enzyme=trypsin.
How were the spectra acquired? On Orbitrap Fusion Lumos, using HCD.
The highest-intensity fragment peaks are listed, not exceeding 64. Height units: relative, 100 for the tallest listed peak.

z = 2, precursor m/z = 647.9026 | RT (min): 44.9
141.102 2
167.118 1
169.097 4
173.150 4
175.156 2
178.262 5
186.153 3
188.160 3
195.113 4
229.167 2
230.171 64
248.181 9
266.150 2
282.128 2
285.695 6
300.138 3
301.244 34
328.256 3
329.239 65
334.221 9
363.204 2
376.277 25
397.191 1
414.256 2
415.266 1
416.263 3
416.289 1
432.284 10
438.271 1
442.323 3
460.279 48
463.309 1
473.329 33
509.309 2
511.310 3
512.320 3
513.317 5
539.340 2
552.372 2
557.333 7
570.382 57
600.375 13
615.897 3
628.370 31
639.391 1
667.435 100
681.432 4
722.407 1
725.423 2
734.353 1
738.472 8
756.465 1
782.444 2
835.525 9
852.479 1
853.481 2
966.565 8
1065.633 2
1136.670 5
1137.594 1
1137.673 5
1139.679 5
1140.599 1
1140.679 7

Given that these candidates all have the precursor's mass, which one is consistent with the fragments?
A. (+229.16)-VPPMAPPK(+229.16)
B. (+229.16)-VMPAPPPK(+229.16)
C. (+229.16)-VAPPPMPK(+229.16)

B. Tally of matched b and y ions: 6 for A, 13 for B and 4 for C.

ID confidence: very high
Labelled peaks:
141.102: int. PA-CO
167.118: int. PP-CO
169.097: int. PA
195.113: int. PP
230.171: whole tag
266.150: int. PAP
300.138: int. MPA
301.244: a1
329.239: b1
334.221: y4²⁺
363.204: int. PAPP
376.277: y1
397.191: int. MPAP
432.284: a2
460.279: b2
473.329: y2
552.372: y3-H2O
557.333: b3
570.382: y3
600.375: a4
628.370: b4
639.391: precursor-NH3²⁺
667.435: y4
725.423: b5
738.472: y5
835.525: y6
966.565: y7